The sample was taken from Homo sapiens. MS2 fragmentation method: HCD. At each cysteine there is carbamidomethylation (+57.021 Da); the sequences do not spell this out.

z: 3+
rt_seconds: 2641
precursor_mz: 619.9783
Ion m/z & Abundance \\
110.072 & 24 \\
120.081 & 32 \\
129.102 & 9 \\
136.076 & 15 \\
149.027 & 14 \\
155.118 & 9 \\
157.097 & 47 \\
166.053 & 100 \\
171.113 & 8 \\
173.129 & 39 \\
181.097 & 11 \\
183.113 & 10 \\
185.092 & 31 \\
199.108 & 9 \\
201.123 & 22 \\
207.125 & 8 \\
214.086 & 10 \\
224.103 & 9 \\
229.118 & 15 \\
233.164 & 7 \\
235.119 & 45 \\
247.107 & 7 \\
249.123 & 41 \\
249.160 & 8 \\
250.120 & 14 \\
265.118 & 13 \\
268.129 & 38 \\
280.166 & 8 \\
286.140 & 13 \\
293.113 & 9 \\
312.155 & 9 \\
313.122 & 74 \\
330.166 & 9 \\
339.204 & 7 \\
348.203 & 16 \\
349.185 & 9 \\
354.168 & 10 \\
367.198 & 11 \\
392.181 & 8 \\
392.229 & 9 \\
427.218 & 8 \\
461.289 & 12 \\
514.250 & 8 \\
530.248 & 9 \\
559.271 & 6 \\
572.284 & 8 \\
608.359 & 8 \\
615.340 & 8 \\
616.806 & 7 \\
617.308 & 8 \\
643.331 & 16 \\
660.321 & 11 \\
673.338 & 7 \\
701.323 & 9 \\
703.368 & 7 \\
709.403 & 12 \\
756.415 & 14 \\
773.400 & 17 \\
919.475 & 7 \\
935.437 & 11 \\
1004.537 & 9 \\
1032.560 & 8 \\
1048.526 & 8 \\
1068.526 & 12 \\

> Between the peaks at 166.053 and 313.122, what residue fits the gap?
For a gap of 147.069, the match is phenylalanine (F), with residue mass 147.068.

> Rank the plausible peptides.
SPTVEYISAHPHILFM(+15.99)
Probability correct: 0.99

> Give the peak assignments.
110.072: H immonium
120.081: F immonium
136.076: Y immonium
157.097: a2
166.053: y1
171.113: int PT-CO
173.129: int TV-CO
181.097: int PT-H2O
183.113: int TV-H2O
185.092: b2
199.108: int PT
201.123: int TV
207.125: int HP-CO
229.118: int VE
235.119: int HP
249.123: y2-CH4SO
265.118: int EY-CO
268.129: b3-H2O
286.140: b3
293.113: int EY
312.155: int TVE-H2O
313.122: y2
330.166: int TVE
348.203: int PHI
367.198: b4-H2O
392.181: int VEY
427.218: int PTVE
461.289: int PHIL
514.250: b5
608.359: int PHILF
660.321: b12++
703.368: int PTVEYI
709.403: y6-CH4SO
773.400: y6
1004.537: y9-CH4SO
1068.526: y9

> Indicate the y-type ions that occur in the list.
y1, y2, y6 and y9.